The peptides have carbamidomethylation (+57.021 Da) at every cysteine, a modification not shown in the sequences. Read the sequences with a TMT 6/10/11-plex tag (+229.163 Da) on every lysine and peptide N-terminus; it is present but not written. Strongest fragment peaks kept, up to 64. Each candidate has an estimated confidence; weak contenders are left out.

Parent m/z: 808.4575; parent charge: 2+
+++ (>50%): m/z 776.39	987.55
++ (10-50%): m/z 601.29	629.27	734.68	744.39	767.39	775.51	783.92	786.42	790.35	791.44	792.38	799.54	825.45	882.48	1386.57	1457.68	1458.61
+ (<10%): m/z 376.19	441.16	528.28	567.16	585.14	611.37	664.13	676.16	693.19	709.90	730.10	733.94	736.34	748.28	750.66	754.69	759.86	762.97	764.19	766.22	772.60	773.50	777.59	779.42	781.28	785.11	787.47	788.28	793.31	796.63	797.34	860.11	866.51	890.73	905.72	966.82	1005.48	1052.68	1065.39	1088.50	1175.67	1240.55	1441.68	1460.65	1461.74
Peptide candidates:
#1 PNSTPVGPSSSK (prob. 99%)
PTMs: only the fixed ones | Molecular formula: C64[13C]8H120N16[15N]2O23 | Calculated monoisotopic mass: 1614.8983 Da | Precursor mass error: +1.3 ppm | Share of listed intensity explained: 38% | Organism: Homo sapiens | Observed mass: 1614.900 Da | Order not fixed by the main ion series: P1-N2, P5-V6, P8-S11
Ions assigned: 376.19 is y1; 791.44 is y6; 987.55 is y8; 1088.50 is y9; 1175.67 is y10; 441.16 is b2; 528.28 is b3; 629.27 is b4; 825.45 is b6; 882.48 is b7; 1240.55 is b11; 611.37 is b4-H2O; 601.29 is a4; 799.54 is precursor-H2O(2+); 792.38 is y6 13C

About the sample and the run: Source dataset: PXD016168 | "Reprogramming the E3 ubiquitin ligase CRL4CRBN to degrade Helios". The sample was sourced from Homo sapiens. Digestion protease: trypsin. MS2 spectra: CID, acquired on Orbitrap Fusion Lumos. The fragment scans are low resolution (about ±0.5 m/z).